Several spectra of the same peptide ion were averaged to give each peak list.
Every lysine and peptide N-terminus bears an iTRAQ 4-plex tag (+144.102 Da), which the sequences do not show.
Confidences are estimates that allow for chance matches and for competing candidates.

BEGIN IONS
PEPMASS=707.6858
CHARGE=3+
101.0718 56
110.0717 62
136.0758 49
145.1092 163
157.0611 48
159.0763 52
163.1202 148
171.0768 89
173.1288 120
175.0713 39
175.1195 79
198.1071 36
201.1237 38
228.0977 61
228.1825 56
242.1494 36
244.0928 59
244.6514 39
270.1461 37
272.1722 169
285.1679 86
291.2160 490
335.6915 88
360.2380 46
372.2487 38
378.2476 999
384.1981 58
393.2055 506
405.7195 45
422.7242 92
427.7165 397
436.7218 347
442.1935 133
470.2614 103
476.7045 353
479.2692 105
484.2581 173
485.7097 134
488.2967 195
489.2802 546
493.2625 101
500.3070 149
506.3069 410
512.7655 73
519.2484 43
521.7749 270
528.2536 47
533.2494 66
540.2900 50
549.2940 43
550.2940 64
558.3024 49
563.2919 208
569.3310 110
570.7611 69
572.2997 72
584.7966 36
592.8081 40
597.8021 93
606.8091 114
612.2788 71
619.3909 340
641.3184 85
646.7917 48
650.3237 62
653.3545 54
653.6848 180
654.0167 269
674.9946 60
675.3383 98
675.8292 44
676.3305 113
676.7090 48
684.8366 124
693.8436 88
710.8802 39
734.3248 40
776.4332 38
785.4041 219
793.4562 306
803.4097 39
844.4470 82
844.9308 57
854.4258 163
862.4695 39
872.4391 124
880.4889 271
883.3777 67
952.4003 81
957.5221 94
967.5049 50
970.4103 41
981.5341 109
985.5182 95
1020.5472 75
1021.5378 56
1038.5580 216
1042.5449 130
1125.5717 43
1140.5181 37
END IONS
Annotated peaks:
| m/z | ion |
|---|---|
| 291.2160 | y1 |
| 378.2476 | y2 |
| 506.3069 | y3 |
| 619.3909 | y4 |
| 793.4562 | y6 |
| 880.4889 | y7 |
| 981.5341 | y8 |
| 1038.5580 | y9 |
| 372.2487 | b2 |
| 500.3070 | b3 |
| 883.3777 | b6 |
| 442.1935 | b6^2 |
| 970.4103 | b7 |
| 485.7097 | b7^2 |
| 1140.5181 | b9 |
| 570.7611 | b9^2 |
| 360.2380 | y2-H2O |
| 488.2967 | y3-H2O |
| 489.2802 | y3-NH3 |
| 244.6514 | y3-H2O^2 |
| 776.4332 | y6-NH3 |
| 862.4695 | y7-H2O |
| 1020.5472 | y9-H2O |
| 1021.5378 | y9-NH3 |
| 569.3310 | b4-H3PO4 |
| 285.1679 | b4-H3PO4^2 |
| 335.6915 | b5-H3PO4^2 |
| 785.4041 | b6-H3PO4 |
| 393.2055 | b6-H3PO4^2 |
| 952.4003 | b7-H2O |
| 436.7218 | b7-H3PO4^2 |
| 476.7045 | b7-H2O^2 |
| 985.5182 | b8-H3PO4 |
| 493.2625 | b8-H3PO4^2 |
| 533.2494 | b8-H2O^2 |
| 1042.5449 | b9-H3PO4 |
| 521.7749 | b9-H3PO4^2 |
| 572.2997 | b10-H3PO4^2 |
| 612.2788 | b10-H2O^2 |
| 157.0611 | internal-SS-H2O |
| 159.0763 | internal-GT |
| 173.1288 | internal-SL-CO |
| 175.0713 | internal-SS |
| 201.1237 | internal-SL |
| 242.1494 | internal-LQ |
| 101.0718 | imm. Q |
| 145.1092 | cleaved tag |
Best candidate: RAQS[Phospho]TDSLGTSSSLQSK - 0.95
Matched intensity: 63% | Order not shown by the fragments: R1-A2, S4-D6

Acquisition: The origin of the sample is Mus musculus. The technique used to fragment the peptides was HCD.